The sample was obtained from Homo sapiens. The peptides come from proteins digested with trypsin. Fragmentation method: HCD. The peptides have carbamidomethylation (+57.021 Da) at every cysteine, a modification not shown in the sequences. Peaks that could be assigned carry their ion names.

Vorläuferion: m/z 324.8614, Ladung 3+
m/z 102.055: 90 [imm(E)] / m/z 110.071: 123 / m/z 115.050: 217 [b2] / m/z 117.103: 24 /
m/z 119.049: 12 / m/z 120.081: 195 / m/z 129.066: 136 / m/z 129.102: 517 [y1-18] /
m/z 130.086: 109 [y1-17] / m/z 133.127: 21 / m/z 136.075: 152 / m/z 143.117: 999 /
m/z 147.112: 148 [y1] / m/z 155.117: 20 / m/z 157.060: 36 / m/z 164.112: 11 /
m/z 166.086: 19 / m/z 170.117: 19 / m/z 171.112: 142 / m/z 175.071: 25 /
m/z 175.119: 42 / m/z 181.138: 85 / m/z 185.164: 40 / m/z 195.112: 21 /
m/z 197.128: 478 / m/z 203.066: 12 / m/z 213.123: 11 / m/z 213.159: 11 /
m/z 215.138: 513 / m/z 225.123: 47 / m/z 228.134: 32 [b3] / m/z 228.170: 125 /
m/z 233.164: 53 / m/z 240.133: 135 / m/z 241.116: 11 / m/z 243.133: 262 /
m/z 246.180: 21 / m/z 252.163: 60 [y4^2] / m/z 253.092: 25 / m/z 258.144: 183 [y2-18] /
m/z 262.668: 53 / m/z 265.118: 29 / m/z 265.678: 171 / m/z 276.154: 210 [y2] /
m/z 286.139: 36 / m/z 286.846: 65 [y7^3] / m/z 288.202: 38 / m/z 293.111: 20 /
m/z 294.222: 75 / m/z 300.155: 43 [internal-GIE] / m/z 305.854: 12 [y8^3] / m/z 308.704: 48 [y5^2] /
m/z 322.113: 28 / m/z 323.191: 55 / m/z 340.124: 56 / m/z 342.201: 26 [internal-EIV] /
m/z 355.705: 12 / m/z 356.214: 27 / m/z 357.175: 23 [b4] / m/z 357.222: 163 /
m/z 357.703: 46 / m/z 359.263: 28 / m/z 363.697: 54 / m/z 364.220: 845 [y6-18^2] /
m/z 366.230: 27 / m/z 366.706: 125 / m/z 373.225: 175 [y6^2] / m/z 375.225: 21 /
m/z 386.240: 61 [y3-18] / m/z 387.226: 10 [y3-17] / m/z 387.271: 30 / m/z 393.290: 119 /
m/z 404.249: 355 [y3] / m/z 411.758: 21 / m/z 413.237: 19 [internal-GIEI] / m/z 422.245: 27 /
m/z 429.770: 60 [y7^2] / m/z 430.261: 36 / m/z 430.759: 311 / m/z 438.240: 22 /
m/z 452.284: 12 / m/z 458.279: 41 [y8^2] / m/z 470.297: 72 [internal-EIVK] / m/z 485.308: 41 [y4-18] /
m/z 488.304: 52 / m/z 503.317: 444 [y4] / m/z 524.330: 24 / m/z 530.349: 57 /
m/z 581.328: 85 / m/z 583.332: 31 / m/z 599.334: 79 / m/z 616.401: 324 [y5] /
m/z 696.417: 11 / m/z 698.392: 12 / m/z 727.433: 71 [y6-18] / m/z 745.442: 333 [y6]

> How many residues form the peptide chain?
The peptide has 9 residues.

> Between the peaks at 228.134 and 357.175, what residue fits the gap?
Observed difference: 129.041. Matching residue: glutamate (E). Residue mass: 129.043.

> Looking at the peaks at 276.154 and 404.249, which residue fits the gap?
The spacing of 128.095 matches lysine (K), whose residue mass is 128.095.

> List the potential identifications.
GGIEIVKEK
ID confidence: confident
Alternatives: -